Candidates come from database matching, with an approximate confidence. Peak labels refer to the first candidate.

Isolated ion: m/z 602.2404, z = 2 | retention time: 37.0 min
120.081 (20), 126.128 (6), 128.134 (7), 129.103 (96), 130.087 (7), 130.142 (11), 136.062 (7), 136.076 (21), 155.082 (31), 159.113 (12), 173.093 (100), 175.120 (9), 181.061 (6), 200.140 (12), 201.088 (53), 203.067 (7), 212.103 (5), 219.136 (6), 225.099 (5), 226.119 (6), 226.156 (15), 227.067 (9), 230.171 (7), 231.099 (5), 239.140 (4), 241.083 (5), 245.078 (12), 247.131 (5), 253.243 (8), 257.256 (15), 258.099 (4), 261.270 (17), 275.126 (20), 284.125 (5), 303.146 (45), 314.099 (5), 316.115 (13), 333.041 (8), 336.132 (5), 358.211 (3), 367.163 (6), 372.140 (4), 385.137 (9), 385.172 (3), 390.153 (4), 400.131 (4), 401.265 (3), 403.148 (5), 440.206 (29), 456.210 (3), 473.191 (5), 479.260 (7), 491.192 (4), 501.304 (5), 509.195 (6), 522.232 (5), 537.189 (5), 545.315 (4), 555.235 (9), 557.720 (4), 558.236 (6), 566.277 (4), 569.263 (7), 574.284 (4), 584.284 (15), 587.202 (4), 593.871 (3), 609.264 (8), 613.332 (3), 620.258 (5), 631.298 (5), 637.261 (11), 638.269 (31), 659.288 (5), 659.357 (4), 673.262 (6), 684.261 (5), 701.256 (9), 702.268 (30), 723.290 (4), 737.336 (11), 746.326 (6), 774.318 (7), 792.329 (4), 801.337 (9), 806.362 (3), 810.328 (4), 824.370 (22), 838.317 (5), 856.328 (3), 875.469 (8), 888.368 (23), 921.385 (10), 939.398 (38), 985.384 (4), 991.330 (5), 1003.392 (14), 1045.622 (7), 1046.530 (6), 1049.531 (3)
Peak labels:
ion	m/z
y2 +HF	303.146
y3 +H	440.206
y4 +D	555.235
y5 +M(ox)	702.268
y6 +V	801.337
y7 +S	888.368
y8 +D	1003.392
b2 +AE	201.088
b3 +D	316.115
b4 +S	403.148
y5-CH4SO	638.269
y5-H2O	684.261
y6-CH4SO	737.336
y7-CH4SO	824.370
y8-CH4SO	939.398
y8-H2O	985.384
y9-H2O²⁺	557.720
b4-H2O	385.137
a2	173.093
int. DHH	390.153
int. M(ox)DH	400.131
int. M(ox)DHH	537.189
imm F	120.081
Candidate peptides:
* AEDSVM(ox)DHHF - 99%
Molecular formula: C50H70N14O19S
Intensity explained: 43%
Precursor neutral mass: 1202.466 Da

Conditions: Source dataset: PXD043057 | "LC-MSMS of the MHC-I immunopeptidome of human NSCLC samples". The specimen is from Homo sapiens. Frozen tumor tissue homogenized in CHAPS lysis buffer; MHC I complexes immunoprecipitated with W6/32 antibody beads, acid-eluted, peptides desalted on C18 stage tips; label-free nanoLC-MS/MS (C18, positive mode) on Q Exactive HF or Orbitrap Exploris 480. Conditions of this sample: material: lung tumor tissue; clinical group: non-small cell lung carcinoma; extract: MHC class I immunoprecipitation (W6/32), eluted peptides. Peptides analyzed as is, no protease digest.